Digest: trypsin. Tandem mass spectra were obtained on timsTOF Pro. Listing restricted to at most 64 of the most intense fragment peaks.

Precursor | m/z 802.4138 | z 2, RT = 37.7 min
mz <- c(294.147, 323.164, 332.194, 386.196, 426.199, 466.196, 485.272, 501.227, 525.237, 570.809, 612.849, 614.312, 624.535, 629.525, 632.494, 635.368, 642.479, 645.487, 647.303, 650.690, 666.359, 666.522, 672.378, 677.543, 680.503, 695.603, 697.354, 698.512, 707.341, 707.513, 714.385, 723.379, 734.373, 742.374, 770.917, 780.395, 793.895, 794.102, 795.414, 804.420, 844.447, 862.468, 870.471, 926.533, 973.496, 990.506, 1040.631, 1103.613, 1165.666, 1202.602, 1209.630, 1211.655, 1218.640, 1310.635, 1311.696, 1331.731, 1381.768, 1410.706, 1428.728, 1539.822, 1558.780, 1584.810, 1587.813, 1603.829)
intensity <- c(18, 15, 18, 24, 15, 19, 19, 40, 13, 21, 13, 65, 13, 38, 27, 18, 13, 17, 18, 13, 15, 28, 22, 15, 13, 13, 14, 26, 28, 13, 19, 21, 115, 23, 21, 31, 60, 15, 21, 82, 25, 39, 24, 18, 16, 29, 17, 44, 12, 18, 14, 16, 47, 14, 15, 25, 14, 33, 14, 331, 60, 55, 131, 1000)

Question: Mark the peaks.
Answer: 294.147: y2+ +M[Oxidation]K, 734.373: y6+, 862.468: y7+ +K, 1103.613: y9+ +LQ, 1218.640: y10+ +D, 1331.731: y11+ +L, 666.359: y11++, 723.379: y12++ +N, 386.196: b3+ +[Carbamidomethyl]-TNL, 501.227: b4+ +D, 614.312: b5+ +L, 742.374: b6+ +Q, 870.471: b7+ +K, 1209.630: b10+ +PLE, 844.447: y7-H2O+, 926.533: y8-CH4SO+, 973.496: y8-NH3+, 1381.768: y12-CH4SO+, 1428.728: y12-NH3+, 714.385: y12-H2O++, 793.895: p-NH3++, 1603.829: p+, 485.272: int. DLQK

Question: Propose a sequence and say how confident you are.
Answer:
1. [Carbamidomethyl]-TNLDLQKPLETM[Oxidation]K [85%]